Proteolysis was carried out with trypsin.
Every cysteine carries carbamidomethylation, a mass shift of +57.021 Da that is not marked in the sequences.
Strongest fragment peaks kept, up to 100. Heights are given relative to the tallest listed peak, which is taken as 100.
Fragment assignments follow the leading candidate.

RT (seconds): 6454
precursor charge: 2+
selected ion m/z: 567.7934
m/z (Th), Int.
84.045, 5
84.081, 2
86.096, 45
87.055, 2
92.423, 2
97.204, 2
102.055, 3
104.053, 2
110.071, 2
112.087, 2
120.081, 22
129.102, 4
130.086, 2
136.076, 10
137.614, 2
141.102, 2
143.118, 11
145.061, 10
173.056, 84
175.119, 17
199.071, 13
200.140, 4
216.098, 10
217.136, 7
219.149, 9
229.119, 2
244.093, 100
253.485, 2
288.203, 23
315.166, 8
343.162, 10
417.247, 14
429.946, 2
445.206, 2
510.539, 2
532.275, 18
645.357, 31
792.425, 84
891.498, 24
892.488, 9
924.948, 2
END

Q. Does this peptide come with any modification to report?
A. No modifications to list.

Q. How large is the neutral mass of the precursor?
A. That works out to 1133.572 Da: (m/z − 1.00728) × 2.

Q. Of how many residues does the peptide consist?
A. Residue count: 10.

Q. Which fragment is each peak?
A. Imm-E-H2O at 84.05, Imm-L/I at 86.10, Imm-E at 102.06, Imm-R-NH3 at 112.09, Imm-F at 120.08, a2 at 145.06, b2 at 173.06, y1 at 175.12, a3 at 216.10, internal LD at 229.12, b3 at 244.09, y2 at 288.20, a4 at 315.17, b4 at 343.16, y3 at 417.25, y4 at 532.28, y5 at 645.36, y6 at 792.43, y7 at 891.50

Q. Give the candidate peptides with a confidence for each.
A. {"DGAVFLDEIR": 0.99}

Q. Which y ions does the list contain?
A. y1, y2, y3, y4, y5, y6 and y7.